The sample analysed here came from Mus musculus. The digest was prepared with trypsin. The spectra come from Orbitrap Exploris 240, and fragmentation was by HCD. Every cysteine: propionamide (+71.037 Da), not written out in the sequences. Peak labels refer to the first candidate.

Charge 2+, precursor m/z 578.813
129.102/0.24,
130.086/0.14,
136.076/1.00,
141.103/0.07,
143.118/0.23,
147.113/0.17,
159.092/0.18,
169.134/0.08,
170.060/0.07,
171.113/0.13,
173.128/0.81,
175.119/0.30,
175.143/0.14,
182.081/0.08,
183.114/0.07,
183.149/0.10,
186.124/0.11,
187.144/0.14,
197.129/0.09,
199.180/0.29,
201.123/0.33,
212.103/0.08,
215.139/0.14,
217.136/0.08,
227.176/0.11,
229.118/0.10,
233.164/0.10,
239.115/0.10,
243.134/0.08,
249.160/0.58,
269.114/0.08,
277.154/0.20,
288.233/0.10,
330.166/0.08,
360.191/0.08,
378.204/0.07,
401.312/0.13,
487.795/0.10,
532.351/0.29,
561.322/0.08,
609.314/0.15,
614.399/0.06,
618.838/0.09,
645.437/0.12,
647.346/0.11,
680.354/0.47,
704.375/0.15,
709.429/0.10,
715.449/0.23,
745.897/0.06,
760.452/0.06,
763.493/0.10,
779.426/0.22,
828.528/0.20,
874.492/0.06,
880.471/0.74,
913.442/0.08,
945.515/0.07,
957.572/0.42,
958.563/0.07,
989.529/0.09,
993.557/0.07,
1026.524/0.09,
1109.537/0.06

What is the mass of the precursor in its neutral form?
1155.611 Da; that is (m/z − 1.00728) times 2.

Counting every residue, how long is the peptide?
9 residues in total.

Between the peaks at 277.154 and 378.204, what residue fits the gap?
The step is 101.050; threonine (T) has residue mass 101.048 and matches it.

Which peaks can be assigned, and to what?
175.119 y1
609.314 y4
680.354 y5
779.426 y6
880.471 y7
993.557 y8
277.154 b2
378.204 b3
360.191 b3-H2O
249.160 a2
136.076 imm(Y)

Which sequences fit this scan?
YLTVACIFR (confidence 0.99)

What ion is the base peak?
That's imm(Y) at m/z 136.076, in other words the immonium ion of tyrosine.

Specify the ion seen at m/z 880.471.
The ion observed at m/z 880.471 is y7. It represents the last 7 residues (TVACIFR), charge 1+.

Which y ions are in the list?
y1, y4, y5, y6, y7 and y8.

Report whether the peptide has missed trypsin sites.
Missed sites: 0.